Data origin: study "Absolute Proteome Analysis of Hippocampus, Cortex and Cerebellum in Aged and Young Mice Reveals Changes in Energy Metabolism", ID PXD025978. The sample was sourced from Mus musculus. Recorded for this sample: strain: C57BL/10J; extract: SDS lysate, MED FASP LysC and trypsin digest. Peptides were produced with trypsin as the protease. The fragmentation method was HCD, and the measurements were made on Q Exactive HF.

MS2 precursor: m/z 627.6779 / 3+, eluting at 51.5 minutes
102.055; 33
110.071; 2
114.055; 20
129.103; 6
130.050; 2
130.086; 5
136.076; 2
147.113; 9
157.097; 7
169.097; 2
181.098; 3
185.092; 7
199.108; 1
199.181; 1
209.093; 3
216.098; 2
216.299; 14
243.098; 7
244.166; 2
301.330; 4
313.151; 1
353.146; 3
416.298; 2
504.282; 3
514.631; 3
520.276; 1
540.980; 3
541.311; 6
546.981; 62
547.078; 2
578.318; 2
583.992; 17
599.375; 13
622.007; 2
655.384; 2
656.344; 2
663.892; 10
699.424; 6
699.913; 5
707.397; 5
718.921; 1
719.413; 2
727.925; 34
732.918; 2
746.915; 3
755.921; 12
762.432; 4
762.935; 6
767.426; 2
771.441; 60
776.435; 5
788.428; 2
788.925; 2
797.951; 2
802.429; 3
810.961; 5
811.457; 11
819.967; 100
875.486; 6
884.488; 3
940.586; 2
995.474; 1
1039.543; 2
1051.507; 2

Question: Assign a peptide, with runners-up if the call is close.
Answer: (ac)-AEPSGAETRPQIRVTVK (firm, 99%)

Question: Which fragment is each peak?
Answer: 147.113 -> y1; 940.586 -> y8; 599.375 -> y10²⁺; 663.892 -> y11²⁺; 727.925 -> y13²⁺; 771.441 -> y14²⁺; 514.631 -> y14³⁺; 819.967 -> y15²⁺; 546.981 -> y15³⁺; 884.488 -> y16²⁺; 114.055 -> b1; 243.098 -> b2; 129.103 -> y1-H2O; 130.086 -> y1-NH3; 655.384 -> y11-NH3²⁺; 718.921 -> y13-H2O²⁺; 719.413 -> y13-NH3²⁺; 762.432 -> y14-H2O²⁺; 762.935 -> y14-NH3²⁺; 810.961 -> y15-H2O²⁺; 811.457 -> y15-NH3²⁺; 875.486 -> y16-H2O²⁺; 622.007 -> prec-NH3³⁺; 157.097 -> internal PS-CO; 185.092 -> internal PS; 216.098 -> internal SGA; 313.151 -> internal PSGA; 102.055 -> E immonium